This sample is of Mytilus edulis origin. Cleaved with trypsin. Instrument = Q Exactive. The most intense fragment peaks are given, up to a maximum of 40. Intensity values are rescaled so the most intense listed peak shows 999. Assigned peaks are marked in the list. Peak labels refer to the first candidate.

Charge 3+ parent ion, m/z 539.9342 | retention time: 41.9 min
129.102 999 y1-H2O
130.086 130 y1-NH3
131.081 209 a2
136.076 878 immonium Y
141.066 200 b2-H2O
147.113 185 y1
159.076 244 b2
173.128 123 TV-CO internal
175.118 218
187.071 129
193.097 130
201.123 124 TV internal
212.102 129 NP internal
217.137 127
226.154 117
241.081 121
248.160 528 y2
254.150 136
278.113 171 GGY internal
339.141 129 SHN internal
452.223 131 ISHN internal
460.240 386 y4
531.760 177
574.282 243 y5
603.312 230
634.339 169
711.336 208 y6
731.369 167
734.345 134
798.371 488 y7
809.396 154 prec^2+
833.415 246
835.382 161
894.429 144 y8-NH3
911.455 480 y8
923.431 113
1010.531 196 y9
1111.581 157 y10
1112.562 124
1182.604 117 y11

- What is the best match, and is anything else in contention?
  ASGGYATVISHNPDTK (prob. 0.99)

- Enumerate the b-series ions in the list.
  b2.

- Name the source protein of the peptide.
  Large ribosomal subunit protein uL2 (MEDL_49467, A0A8S3TTY1), residues 154 to 169.

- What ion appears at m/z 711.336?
  The signal at m/z 711.336 corresponds to y6, namely the last 6 residues (HNPDTK), charge 1+.

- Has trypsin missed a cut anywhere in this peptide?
  None.